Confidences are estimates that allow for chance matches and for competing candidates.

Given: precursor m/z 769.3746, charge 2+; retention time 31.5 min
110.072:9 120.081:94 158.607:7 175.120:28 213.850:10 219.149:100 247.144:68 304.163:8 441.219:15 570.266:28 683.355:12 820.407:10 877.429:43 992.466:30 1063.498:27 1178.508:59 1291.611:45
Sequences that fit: {"FVIDADGHIEHER": "75%", "FVLDADGHIEHER": "25%"}
These differ only by I and L, which have the same mass.
Measured neutral mass: 1536.735 Da
Fragment assignments, taking the likeliest candidate:
y1	175.120
y2	304.163
y3	441.219
y4	570.266
y5	683.355
y6	820.407
y7	877.429
y8	992.466
y9	1063.498
y10	1178.508
y11	1291.611
b2	247.144
a2	219.149
immonium H	110.072
immonium F	120.081

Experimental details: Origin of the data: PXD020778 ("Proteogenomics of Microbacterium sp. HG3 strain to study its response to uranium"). Sample species: Microbacterium sp. Recorded for this sample: strain: HG3. Proteins were subjected to digestion with trypsin. MS used: Q Exactive HF.